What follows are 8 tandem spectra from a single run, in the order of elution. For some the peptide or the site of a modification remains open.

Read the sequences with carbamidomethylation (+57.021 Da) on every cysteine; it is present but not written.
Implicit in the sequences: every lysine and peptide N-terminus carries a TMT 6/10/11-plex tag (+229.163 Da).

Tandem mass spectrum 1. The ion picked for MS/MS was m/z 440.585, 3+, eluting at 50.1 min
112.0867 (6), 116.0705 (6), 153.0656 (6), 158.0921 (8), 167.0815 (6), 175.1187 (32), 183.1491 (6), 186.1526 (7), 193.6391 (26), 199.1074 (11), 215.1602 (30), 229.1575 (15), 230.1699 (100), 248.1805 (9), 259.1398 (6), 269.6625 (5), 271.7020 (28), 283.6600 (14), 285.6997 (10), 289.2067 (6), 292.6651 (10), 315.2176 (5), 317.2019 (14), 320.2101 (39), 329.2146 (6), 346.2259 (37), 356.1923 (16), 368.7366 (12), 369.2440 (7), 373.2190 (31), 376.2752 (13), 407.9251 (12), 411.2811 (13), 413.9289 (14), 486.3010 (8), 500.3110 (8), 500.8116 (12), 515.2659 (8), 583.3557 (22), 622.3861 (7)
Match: RALS[Phospho]PLPTR
Confidence: secure, 99%
Organism: Homo sapiens; Measured neutral mass: 1318.733 Da
Peak identities: 175.1187 is y1, 373.2190 is y3, 486.3010 is y4, 583.3557 is y5, 193.6391 is b1 2+, 229.1575 is b2 2+, 285.6997 is b3 2+, 158.0921 is y1-NH3, 259.1398 is y2-NH3, 356.1923 is y3-NH3, 320.2101 is b4-H3PO4 2+, 368.7366 is b5-H3PO4 2+, 407.9251 is precursor-H3PO4 3+, 112.0867 is imm(R-NH3), 230.1699 is tag ion

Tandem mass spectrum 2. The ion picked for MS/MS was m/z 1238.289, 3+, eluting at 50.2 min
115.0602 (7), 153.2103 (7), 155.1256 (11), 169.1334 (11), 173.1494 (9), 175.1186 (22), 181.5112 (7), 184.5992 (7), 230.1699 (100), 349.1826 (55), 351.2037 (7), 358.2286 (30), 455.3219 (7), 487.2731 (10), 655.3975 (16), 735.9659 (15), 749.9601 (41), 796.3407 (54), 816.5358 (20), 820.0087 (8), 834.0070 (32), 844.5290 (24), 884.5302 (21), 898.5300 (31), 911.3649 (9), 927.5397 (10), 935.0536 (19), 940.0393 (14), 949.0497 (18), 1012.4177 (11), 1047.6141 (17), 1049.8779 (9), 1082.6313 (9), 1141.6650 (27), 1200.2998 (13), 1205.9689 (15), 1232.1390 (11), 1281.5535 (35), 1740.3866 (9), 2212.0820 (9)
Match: QEKPAEKPAETPVATS[Phospho]PTATDSTSGDSSR
Confidence: probable, 90%
Alternative assignments: QEKPAEKPAETPVAT[Phospho]SPTATDSTSGDSSR, outside chance, 5%
Organism: Homo sapiens; Measured neutral mass: 3711.845 Da
Peak identities, taking the likeliest candidate: 175.1186 is y1, 349.1826 is y3, 796.3407 is y8, 911.3649 is y9, 1012.4177 is y10, 1281.5535 is y13, 358.2286 is b1, 487.2731 is b2, 844.5290 is b3, 1141.6650 is b6, 749.9601 is b7 2+, 834.0070 is b9 2+, 898.5300 is b10 2+, 949.0497 is b11 2+, 1082.6313 is b14 2+, 940.0393 is b11-H2O 2+, 816.5358 is a3, 655.3975 is internal EKPA, 230.1699 is tag ion

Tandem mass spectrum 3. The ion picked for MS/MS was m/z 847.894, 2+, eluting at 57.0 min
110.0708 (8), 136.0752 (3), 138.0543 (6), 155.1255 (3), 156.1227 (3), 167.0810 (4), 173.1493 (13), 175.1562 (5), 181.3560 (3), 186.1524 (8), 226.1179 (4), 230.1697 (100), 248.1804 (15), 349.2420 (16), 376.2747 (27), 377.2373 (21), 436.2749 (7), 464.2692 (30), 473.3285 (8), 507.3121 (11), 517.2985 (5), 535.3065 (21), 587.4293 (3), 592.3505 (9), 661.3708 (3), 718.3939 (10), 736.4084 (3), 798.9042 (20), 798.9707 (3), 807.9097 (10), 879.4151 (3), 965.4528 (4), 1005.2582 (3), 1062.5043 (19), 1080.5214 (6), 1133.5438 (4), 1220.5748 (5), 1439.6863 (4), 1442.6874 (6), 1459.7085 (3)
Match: FSAPSCGS[Phospho]SEK
Confidence: probable, 90%
Alternative assignments: FSAPS[Phospho]CGSSEK, outside chance, 5%
Organism: Homo sapiens; Measured neutral mass: 1693.773 Da
Peak identities, taking the likeliest candidate: 376.2747 is y1, 592.3505 is y3, 377.2373 is b1, 464.2692 is b2, 535.3065 is b3, 879.4151 is b6, 661.3708 is y4-H3PO4, 718.3939 is y5-H3PO4, 965.4528 is y7-H3PO4, 1062.5043 is y8-H3PO4, 1133.5438 is y9-H3PO4, 1220.5748 is y10-H3PO4, 517.2985 is b3-H2O, 349.2420 is a1, 436.2749 is a2, 507.3121 is a3, 798.9042 is precursor-H3PO4 2+, 230.1697 is tag ion

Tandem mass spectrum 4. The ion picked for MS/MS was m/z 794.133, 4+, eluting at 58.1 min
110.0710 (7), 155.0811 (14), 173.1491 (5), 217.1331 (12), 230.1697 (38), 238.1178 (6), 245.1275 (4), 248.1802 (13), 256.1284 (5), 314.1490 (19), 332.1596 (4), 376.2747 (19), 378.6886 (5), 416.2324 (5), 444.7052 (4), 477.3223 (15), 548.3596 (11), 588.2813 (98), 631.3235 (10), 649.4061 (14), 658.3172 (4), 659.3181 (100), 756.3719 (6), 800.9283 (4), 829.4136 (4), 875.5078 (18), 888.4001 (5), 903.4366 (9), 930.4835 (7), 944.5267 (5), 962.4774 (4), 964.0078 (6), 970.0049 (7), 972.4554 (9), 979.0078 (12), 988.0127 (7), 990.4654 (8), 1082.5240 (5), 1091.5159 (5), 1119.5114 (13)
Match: GEGDAPFSEPGTTSTQRPSS[Phospho]PETATK
Confidence: favoured, 80%
Alternative assignments: GEGDAPFSEPGTTSTQRPS[Phospho]SPETATK, outside chance, 5%; GEGDAPFSEPGTTS[Phospho]TQRPSSPETATK, outside chance, 5%
Organism: Homo sapiens; Measured neutral mass: 3172.503 Da
Peak identities, taking the likeliest candidate: 376.2747 is y1, 477.3223 is y2, 548.3596 is y3, 649.4061 is y4, 875.5078 is y6, 416.2324 is b2, 588.2813 is b4, 659.3181 is b5, 756.3719 is b6, 903.4366 is b7, 990.4654 is b8, 1119.5114 is b9, 944.5267 is y7-H3PO4, 800.9283 is y13-H3PO4 2+, 930.4835 is y16-H3PO4 2+, 979.0078 is y17-H3PO4 2+, 972.4554 is b8-H2O, 631.3235 is a5, 962.4774 is a8, 1091.5159 is a9, 155.0811 is internal PG, 217.1331 is internal PF-CO, 238.1178 is internal PGT-H2O, 245.1275 is internal PF, 256.1284 is internal PGT, 314.1490 is internal PFS-H2O, 332.1596 is internal PFS, 230.1697 is tag ion

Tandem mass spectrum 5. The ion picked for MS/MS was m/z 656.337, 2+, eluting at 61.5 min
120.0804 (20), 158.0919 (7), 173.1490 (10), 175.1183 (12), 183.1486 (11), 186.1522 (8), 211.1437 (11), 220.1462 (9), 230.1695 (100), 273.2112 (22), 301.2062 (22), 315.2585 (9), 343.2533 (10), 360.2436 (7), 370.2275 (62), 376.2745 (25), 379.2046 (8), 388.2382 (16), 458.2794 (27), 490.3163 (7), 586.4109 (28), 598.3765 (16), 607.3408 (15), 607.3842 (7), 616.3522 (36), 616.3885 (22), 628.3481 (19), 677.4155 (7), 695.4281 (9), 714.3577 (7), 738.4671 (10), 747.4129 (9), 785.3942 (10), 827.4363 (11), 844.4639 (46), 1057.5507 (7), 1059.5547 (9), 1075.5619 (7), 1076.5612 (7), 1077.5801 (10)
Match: AS[Phospho]PPLFQSR
Confidence: secure, 98%
Organism: Homo sapiens; Measured neutral mass: 1310.659 Da
Peak identities: 175.1183 is y1, 747.4129 is y6, 844.4639 is y7, 301.2062 is b1, 158.0919 is y1-NH3, 827.4363 is y7-NH3, 370.2275 is b2-H3PO4, 677.4155 is b5-H3PO4, 273.2112 is a1, 607.3408 is precursor-H3PO4 2+, 120.0804 is imm(F), 230.1695 is tag ion

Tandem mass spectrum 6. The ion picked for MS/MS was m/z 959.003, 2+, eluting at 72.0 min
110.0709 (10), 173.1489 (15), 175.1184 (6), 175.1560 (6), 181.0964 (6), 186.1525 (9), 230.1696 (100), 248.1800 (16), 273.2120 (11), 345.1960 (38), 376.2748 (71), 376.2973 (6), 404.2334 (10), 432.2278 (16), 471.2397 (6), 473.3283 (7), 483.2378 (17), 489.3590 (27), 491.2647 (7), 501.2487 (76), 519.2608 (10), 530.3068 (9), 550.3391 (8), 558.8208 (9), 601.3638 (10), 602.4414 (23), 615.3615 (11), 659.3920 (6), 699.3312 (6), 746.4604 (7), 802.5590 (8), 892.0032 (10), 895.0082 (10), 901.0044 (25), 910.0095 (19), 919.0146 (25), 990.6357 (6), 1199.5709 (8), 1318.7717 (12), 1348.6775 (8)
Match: DSS[Phospho]PGSSSTSLLIK
Confidence: favoured, 70%
Alternative assignments: DSSPGS[Phospho]SSTSLLIK, outside chance, 15%; DSSPGSS[Phospho]STSLLIK, outside chance, 10%
Organism: Homo sapiens; Measured neutral mass: 1915.991 Da
Peak identities, taking the likeliest candidate: 376.2748 is y1, 489.3590 is y2, 602.4414 is y3, 802.5590 is y5, 990.6357 is y7, 1318.7717 is y11, 345.1960 is b1, 432.2278 is b2, 501.2487 is b3-H3PO4, 404.2334 is a2, 910.0095 is precursor-H3PO4 2+, 230.1696 is tag ion

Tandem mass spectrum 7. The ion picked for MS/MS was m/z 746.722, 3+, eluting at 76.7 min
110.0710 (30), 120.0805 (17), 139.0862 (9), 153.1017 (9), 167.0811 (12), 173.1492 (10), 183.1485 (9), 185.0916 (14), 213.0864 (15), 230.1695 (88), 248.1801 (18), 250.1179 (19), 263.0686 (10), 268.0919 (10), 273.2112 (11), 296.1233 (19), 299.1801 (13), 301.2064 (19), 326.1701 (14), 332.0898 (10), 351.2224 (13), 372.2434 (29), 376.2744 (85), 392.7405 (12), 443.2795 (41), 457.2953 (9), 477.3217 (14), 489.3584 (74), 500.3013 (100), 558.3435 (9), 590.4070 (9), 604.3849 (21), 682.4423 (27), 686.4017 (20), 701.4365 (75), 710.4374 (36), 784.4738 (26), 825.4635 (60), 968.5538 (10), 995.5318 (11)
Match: AAAGPLDM[Oxidation]SLPST[Phospho]PDIK
Confidence: probable, 95%
Organism: Homo sapiens; Measured neutral mass: 2237.144 Da
Peak identities: 376.2744 is y1, 489.3584 is y2, 604.3849 is y3, 701.4365 is y4, 351.2224 is y4 2+, 301.2064 is b1, 372.2434 is b2, 443.2795 is b3, 500.3013 is b4, 710.4374 is b6, 825.4635 is b7, 784.4738 is y5-H3PO4, 392.7405 is y5-H3PO4 2+, 968.5538 is y7-H3PO4, 995.5318 is b9-CH4SO, 273.2112 is a1, 682.4423 is a6, 167.0811 is internal PS-H2O, 185.0916 is internal PS, 213.0864 is internal PD, 263.0686 is internal DM[Oxidation], 326.1701 is internal PLD, 230.1695 is tag ion

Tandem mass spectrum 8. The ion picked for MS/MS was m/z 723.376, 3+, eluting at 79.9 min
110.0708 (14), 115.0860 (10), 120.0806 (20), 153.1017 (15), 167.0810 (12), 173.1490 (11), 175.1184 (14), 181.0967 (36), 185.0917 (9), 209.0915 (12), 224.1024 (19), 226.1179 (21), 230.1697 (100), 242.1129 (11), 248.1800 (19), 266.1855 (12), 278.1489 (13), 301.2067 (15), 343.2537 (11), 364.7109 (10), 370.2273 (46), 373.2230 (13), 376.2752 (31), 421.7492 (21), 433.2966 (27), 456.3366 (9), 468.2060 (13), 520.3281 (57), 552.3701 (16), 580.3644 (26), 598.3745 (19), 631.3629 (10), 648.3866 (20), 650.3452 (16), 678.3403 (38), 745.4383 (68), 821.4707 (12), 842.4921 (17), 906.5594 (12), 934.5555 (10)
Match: AS[Phospho]PLPSGLLT[Phospho]PPQSGK
Confidence: secure, 99%
Organism: Homo sapiens; Measured neutral mass: 2167.106 Da
Peak identities: 376.2752 is y1, 433.2966 is y2, 520.3281 is y3, 648.3866 is y4, 745.4383 is y5, 373.2230 is y5 2+, 842.4921 is y6, 421.7492 is y6 2+, 301.2067 is b1, 468.2060 is b2, 678.3403 is b4, 631.3629 is y4-NH3, 364.7109 is y5-NH3 2+, 370.2273 is b2-H3PO4, 580.3644 is b4-H3PO4, 821.4707 is b7-H3PO4, 934.5555 is b8-H3PO4, 650.3452 is a4, 167.0810 is internal PS-H2O, 185.0917 is internal PS, 224.1024 is internal PSG-H2O, 226.1179 is internal PQ, 242.1129 is internal PSG, 230.1697 is tag ion

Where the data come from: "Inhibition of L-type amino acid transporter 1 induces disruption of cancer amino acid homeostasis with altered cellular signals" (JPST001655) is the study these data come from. The sample comes from Homo sapiens. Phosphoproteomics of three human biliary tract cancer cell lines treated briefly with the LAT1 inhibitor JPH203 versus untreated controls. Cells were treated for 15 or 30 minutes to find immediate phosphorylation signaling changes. Proteins were cut into peptides with trypsin. Acquisition instrument: Q Exactive.